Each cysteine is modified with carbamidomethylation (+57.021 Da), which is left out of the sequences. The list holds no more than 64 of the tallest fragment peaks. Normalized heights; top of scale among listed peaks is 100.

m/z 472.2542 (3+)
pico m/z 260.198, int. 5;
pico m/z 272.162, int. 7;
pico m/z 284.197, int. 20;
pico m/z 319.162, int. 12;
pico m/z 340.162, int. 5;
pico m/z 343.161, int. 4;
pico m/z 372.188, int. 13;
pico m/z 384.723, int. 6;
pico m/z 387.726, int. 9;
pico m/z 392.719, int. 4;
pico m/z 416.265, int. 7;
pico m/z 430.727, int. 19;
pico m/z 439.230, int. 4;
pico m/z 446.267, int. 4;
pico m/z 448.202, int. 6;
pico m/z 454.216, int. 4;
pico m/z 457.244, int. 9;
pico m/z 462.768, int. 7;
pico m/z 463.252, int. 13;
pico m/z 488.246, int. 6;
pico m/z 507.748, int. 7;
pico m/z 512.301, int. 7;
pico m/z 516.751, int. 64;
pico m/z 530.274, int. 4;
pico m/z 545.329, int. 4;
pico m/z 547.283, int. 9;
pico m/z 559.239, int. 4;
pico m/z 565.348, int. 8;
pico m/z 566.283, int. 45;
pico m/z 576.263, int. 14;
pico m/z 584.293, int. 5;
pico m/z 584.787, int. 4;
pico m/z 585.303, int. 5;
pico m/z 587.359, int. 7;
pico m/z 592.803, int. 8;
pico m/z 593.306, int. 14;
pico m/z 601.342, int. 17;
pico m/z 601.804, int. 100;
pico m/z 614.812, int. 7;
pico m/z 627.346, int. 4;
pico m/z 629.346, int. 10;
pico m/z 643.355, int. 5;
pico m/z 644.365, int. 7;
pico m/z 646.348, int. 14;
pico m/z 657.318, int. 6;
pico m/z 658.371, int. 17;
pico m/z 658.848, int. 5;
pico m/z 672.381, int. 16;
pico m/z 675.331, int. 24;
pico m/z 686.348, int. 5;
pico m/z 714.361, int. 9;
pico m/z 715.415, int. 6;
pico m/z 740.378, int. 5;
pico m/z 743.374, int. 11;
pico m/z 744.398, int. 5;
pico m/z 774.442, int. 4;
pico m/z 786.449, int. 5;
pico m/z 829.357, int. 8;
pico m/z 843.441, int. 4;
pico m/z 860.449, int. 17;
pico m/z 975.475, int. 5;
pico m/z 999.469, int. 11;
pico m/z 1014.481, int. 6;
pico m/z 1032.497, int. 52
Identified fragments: 601.804 -> y12 2+; 516.751 -> y10 2+; 1032.497 -> y10; 566.283 -> y11 2+; 675.331 -> y6; 284.197 -> b3; 430.727 -> y8 2+; 860.449 -> y8; 576.263 -> y5; 319.162 -> y3; 592.803 -> y12-H2O 2+; 507.748 -> y10-H2O 2+; 1014.481 -> y10-H2O; 448.202 -> y4; 657.318 -> y6-H2O; 488.246 -> y9 2+; 975.475 -> y9; 343.161 -> int AVGN[+0.9840]; 559.239 -> y5-NH3; 439.230 -> y13 3+
Best match: VIAVGN[+0.9840]GKVQEDGK
Confidence: almost certain
Other possibilities: n/a
Mods: deamidation on N6
Molecular formula: C60H103N17O22
Theoretical neutral mass: 1413.7464 Da
Share of listed intensity explained: 56%
Bonds covered: 10 of 13
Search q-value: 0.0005
Taxon: Myxococcus xanthus
Residues the ladder does not order: G7-K8, D12-K14

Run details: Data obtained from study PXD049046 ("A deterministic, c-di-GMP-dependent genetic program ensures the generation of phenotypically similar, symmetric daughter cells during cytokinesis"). The sample was prepared from Myxococcus xanthus. The study asks how the diguanylate cyclase DmxA is recruited to the cell division site in Myxococcus xanthus and how its cytokinesis-timed c-di-GMP burst yields phenotypically similar daughter cells. Proximity labelling with miniTurbo-tagged baits (DmxA, FtsK) versus an sfGFP-miniTurbo control was used in cephalexin-treated cells to find divisome partners. Sample details: material: cells; treatment: biotin 100 µM and cephalexin 35 µg/ml; time: 4 h; medium: 1% CTT liquid medium; extract: streptavidin enrichment of biotinylated proteins, on-bead tryptic digest. Cleaved with trypsin. Measured on Orbitrap Exploris 480 (HCD).